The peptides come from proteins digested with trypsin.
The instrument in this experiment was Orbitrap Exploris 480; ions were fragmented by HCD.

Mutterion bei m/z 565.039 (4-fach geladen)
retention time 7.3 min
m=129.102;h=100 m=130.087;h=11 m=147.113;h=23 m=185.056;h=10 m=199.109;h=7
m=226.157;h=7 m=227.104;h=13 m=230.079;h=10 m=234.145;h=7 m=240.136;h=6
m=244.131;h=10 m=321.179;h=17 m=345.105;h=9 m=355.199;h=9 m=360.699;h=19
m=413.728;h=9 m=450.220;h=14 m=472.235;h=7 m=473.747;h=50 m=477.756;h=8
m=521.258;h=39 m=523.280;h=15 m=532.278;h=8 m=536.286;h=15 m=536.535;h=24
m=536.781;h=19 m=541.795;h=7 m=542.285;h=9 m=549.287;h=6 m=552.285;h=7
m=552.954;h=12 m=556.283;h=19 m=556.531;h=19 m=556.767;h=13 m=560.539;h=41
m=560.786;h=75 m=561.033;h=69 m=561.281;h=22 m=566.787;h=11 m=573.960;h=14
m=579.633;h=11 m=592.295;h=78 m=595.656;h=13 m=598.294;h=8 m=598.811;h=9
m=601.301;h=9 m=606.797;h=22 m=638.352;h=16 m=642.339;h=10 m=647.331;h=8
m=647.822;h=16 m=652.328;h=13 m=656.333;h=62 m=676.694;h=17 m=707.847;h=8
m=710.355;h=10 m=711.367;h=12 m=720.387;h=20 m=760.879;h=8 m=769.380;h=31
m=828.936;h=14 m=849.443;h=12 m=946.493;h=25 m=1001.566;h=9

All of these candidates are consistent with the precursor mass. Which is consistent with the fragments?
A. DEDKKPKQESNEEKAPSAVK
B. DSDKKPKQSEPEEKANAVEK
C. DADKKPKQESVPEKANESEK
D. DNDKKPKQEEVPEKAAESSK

Answer: D
Number of matched b and y ions: 2 for A, 1 for B, 1 for C and 28 for D.

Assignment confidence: secure, 99%
Interpreted peaks: y1-H2O (129.102), y6 (592.295), precursor-NH3^4 (560.786), precursor-NH3^4 13C (561.033), b11^2 (656.333), y9^2 (473.747), precursor-H2O^4 (560.539), y5 (521.258), b13^2 (769.380), y9 (946.493), y19^4 13C (536.535), y1 (147.113), precursor-NH3^4 13C2 (561.281), b10^2 (606.797), y7 (720.387), y7^2 (360.699), y19^4 13C2 (536.781), y3 (321.179), y18^3 (676.694), b11-NH3^2 (647.822), y17^3 (638.352), y10^2 (523.280), y19^4 (536.286), y4 (450.220), y15^2 (828.936), y12^2 (652.328), internal-PE (227.104), y16^3 (595.656), internal-PKQEEV (711.367), y15^3 (552.954), y8 (849.443), b15^3 (579.633), y1-NH3 (130.087), b2 (230.079), internal-DK (244.131), b5 (601.301), b3 (345.105), b9^2 (542.285), b7^2 (413.728), internal-PEK (355.199), y13-NH3^2 (707.847), b10-NH3^2 (598.294), b8^2 (477.756), b13-NH3^2 (760.879), b11-H2O^2 (647.331), internal-PE-CO (199.109), internal-KP (226.157), y2 (234.145)